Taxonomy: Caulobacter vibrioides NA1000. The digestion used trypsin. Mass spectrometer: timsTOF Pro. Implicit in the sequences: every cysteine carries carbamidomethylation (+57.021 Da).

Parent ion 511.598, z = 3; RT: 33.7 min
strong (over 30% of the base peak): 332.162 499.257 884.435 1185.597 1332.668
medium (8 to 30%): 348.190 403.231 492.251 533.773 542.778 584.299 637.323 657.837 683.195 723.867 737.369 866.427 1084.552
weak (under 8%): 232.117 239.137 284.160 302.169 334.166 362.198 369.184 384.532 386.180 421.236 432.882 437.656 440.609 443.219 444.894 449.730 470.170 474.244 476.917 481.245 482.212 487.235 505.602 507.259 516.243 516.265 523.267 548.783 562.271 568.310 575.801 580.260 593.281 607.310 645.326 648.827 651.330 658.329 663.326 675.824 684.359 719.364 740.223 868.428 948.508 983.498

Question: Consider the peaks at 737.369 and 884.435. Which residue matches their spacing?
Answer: With a residue mass of 147.068, phenylalanine (F) matches the gap of 147.066.

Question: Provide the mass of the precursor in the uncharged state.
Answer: 1531.772 Da [(m/z − 1.00728) × 3].

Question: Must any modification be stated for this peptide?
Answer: No.

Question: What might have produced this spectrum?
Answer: SLFTTVFTHHGTGK
Estimated confidence: almost certain

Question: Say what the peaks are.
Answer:
- 1332.668: y12
- 1185.597: y11
- 884.435: y8
- 499.257: y5
- 542.778: y10^2+
- 492.251: y9^2+
- 866.427: y8-18
- 1084.552: y10
- 584.299: y11-18^2+
- 657.837: y12-18^2+
- 533.773: y10-18^2+
- 348.190: b3
- 737.369: y7
- 658.329: y12-17^2+
- 983.498: y9
- 481.245: y5-18
- 719.364: y7-18
- 444.894: y12^3+
- 505.602: prec-18^3+
- 386.180: internal FTH
- 369.184: y7^2+
- 284.160: internal TTV-18
- 362.198: y4
- 302.169: internal TTV